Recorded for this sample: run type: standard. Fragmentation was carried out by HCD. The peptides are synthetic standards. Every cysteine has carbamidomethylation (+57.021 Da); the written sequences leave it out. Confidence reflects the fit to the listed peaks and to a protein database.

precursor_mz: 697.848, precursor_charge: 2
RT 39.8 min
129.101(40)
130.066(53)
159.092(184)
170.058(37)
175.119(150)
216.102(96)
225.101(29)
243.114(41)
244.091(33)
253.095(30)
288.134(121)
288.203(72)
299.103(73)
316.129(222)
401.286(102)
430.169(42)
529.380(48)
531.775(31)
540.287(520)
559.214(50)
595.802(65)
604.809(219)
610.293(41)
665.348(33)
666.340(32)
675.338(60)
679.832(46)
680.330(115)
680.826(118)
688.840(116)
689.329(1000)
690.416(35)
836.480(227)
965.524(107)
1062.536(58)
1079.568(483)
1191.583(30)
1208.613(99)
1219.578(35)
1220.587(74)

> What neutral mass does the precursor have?
M = (m/z − 1.00728) × 2 = 1393.681 Da.

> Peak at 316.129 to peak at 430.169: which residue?
With a residue mass of 114.043, asparagine (N) matches the gap of 114.040.

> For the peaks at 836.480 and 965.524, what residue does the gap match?
Gap of 129.044 observed, consistent with residue mass 129.043 for glutamate (E).

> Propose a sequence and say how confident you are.
WENEFCKLIR, 99%

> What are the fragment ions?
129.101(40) [?]
130.066(53) [?]
159.092(184) [imm W]
170.058(37) [?]
175.119(150) [y1]
216.102(96) [?]
225.101(29) [?]
243.114(41) [?]
244.091(33) [int. EN]
253.095(30) [?]
288.134(121) [a2]
288.203(72) [y2]
299.103(73) [?]
316.129(222) [b2]
401.286(102) [y3]
430.169(42) [b3]
529.380(48) [y4]
531.775(31) [y8-NH3++]
540.287(520) [y8++]
559.214(50) [b4]
595.802(65) [y9-H2O++]
604.809(219) [y9++]
610.293(41) [?]
665.348(33) [?]
666.340(32) [?]
675.338(60) [?]
679.832(46) [?]
680.330(115) [?]
680.826(118) [?]
688.840(116) [parent-H2O++]
689.329(1000) [parent-NH3++]
690.416(35) [?]
836.480(227) [y6]
965.524(107) [y7]
1062.536(58) [y8-NH3]
1079.568(483) [y8]
1191.583(30) [y9-NH3]
1208.613(99) [y9]
1219.578(35) [?]
1220.587(74) [b9]

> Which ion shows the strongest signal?
The peak at m/z 689.329 is parent-NH3++: the whole peptide after loss of ammonia.